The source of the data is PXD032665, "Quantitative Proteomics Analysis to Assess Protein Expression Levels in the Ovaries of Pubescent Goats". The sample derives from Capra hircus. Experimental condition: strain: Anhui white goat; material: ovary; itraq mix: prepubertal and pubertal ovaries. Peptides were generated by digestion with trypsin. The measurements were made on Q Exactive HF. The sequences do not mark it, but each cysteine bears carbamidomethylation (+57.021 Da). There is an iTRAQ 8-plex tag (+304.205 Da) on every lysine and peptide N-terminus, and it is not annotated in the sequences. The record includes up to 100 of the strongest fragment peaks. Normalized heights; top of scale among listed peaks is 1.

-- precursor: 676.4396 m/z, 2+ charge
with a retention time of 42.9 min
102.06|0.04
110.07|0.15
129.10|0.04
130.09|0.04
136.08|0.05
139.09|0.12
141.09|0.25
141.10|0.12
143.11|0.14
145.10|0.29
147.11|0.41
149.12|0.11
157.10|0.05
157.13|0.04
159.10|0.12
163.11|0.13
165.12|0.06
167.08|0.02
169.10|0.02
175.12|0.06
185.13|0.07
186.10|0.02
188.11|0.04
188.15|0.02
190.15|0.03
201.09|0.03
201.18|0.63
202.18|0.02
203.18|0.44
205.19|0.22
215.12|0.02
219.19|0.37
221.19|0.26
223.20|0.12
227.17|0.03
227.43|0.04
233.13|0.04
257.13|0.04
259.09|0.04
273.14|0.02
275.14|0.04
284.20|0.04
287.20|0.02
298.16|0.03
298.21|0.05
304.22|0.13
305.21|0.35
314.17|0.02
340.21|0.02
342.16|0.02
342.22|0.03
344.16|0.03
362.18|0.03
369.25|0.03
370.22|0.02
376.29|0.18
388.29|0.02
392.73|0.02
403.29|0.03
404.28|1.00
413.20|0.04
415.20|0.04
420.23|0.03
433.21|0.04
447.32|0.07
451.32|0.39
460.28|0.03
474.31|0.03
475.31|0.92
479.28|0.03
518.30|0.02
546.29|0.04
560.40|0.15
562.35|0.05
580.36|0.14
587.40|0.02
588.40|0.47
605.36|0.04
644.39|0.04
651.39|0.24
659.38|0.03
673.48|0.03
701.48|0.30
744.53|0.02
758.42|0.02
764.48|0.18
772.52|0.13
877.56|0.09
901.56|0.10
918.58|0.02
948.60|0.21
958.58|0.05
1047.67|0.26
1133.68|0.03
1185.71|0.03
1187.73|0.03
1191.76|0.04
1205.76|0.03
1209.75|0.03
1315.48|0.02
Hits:
  VAILAEK (prob. 99%)
Mods: only the fixed ones
Chemical formula: C48[13C]14H110N14[15N]2O16
Calculated mass: 1350.8696 Da
Precursor error: -3.7 ppm
Backbone bonds with an ion: 6 of 6
Precursor neutral mass: 1350.865 Da
Order not shown by the fragments: none
Matched peaks:
* 102.06 = immonium E
* 185.13 = int AI
* 201.09 = int AE
* 227.17 = int IL
* 305.21 = intact tag
* 314.17 = int LAE
* 369.25 = int AILA
* 376.29 = a1
* 404.28 = b1
* 447.32 = a2
* 451.32 = y1
* 475.31 = b2
* 560.40 = a3
* 562.35 = y2-18
* 580.36 = y2
* 588.40 = b3
* 651.39 = y3
* 673.48 = a4
* 701.48 = b4
* 744.53 = a5
* 764.48 = y4
* 772.52 = b5
* 877.56 = y5
* 901.56 = b6
* 948.60 = y6